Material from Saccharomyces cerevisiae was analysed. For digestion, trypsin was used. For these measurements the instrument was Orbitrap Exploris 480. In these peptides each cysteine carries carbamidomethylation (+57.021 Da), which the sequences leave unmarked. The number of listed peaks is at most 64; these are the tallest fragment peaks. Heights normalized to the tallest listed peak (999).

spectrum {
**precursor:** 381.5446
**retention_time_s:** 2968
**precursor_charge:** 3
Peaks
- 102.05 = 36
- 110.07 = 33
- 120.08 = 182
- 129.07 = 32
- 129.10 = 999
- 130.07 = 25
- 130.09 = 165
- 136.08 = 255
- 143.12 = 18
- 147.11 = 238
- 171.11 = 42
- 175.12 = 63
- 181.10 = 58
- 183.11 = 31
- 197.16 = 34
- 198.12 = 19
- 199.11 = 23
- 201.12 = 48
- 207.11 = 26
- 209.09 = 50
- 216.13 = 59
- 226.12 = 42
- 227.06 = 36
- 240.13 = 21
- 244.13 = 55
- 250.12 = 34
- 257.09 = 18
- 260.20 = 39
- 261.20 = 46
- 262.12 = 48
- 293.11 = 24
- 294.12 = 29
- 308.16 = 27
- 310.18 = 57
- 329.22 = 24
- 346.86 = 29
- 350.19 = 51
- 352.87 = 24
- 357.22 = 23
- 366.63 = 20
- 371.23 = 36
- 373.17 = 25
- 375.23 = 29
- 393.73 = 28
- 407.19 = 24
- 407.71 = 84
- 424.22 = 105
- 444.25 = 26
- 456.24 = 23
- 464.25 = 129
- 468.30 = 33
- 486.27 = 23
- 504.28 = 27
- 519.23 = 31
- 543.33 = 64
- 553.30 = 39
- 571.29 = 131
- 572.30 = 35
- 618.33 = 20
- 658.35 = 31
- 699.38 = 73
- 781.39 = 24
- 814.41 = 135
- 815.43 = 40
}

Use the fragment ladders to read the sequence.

In neutral form, the 3+ precursor at m/z 381.5446 has a mass of 1141.612 Da.

Reading the y ions from the C-terminus, with water plus a proton (19.018) as the start:
y1 147.11: +128.09 = K
y2 310.18: +163.07 = Y
y3 424.22: +114.04 = N
y4 571.29: +147.07 = F
y5 699.38: +128.09 = K
y6 814.41: +115.03 = D
From the last y ion to the intact peptide (MH+): 328.21 = unidentified residues

b ladder from the N-terminus, baseline proton = 1.007:
b2 216.13: +215.12 = tentatively K + S, order unknown
b3 329.22: +113.09 = L/I
b4 444.25: +115.03 = D

What the steps support is (215.12 Da)LDKFNYK; they leave the rest open. Mass does not tell L from I, so L stands for either.

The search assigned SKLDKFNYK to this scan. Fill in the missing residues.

The gap of 215.12 is SK, calculated 215.127.
Peptide mass: 1141.613 Da (calculated).

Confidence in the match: 99%
Fragment ions: immonium F = 120.08; y1-H2O = 129.10; y1-NH3 = 130.09; immonium Y = 136.08; y1 = 147.11; b2-H2O = 198.12; b2-NH3 = 199.11; b2 = 216.13; DK internal = 244.13; FN internal = 262.12; y2 = 310.18; b3 = 329.22; y5++ = 350.19; y3-NH3 = 407.19; y6++ = 407.71; y3 = 424.22; b4 = 444.25; y7++ = 464.25; y4 = 571.29; y5 = 699.38; y6 = 814.41